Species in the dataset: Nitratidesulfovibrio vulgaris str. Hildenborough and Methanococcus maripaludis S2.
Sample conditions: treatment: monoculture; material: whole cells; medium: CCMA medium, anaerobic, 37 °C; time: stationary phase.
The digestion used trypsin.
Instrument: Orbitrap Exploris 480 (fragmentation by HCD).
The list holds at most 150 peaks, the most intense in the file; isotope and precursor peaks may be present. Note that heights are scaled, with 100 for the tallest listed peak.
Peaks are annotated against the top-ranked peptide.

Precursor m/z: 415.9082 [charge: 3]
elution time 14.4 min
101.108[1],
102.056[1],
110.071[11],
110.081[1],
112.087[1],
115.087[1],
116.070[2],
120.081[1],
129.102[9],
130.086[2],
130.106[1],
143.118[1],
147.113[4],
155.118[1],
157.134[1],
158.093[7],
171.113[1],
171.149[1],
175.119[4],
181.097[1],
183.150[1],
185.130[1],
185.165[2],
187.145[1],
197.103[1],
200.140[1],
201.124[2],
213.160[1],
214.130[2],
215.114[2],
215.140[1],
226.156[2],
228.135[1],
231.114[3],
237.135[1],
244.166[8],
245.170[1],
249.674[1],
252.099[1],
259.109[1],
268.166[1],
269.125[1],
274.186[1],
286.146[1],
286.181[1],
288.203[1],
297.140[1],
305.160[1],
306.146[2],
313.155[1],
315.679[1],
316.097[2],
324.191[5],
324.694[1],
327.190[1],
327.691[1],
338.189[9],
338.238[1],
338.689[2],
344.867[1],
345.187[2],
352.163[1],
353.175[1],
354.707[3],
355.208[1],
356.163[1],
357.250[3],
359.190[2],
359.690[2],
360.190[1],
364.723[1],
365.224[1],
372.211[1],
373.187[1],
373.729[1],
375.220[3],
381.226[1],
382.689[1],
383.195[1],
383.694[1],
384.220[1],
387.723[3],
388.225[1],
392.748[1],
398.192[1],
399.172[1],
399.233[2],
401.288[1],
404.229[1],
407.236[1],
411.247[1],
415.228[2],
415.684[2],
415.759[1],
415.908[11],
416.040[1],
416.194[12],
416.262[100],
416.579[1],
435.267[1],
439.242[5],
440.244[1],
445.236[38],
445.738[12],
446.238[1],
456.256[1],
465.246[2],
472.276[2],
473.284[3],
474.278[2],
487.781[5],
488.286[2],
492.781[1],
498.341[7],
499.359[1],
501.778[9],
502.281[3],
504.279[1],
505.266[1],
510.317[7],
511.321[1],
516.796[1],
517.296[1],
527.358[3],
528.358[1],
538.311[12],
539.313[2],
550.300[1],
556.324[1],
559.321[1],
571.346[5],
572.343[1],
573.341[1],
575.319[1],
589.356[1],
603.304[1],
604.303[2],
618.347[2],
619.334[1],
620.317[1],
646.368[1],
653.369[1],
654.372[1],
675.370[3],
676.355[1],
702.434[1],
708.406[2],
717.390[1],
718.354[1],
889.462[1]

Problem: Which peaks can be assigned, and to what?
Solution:
y1 +K: 147.113
y2 +P: 244.166
y3 +L: 357.250
y4 +D: 472.276
y5 +V: 571.346
y6 +H: 708.406
y6 2+: 354.707
y10 2+: 516.796
y10 3+: 344.867
b2 +GR: 214.130
b5 +PGA: 439.242
b6 +V: 538.311
b7 +H: 675.370
b7 2+: 338.189
b8 2+ +V: 387.723
b9 +D: 889.462
b9 2+: 445.236
b10 2+ +L: 501.778
b11 2+ +P: 550.300
y1-H2O: 129.102
y1-NH3: 130.086
y2-H2O: 226.156
b2-NH3: 197.103
a5: 411.247
a6: 510.317
p 3+: 415.908
int. AV-CO: 143.118
int. AV: 171.113
int. GAV: 228.135
int. VH: 237.135
int. HVD: 352.163
int. HVDL: 465.246
imm. K: 101.108
imm. H: 110.071
imm. R-NH3: 112.087
y1-H2O isotope: 130.106
y2 isotope: 245.170
b7 2+ isotope: 338.689
y6 2+ isotope: 355.208
b8 2+ isotope: 388.225
b5 isotope: 440.244
b9 2+ isotope: 445.738
b9 2+ 2nd isotope: 446.238
b10 2+ isotope: 502.281
a6 isotope: 511.321
y10 2+ isotope: 517.296
b6 isotope: 539.313

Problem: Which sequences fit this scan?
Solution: GRPGAVHVDLPK (prob. 99%)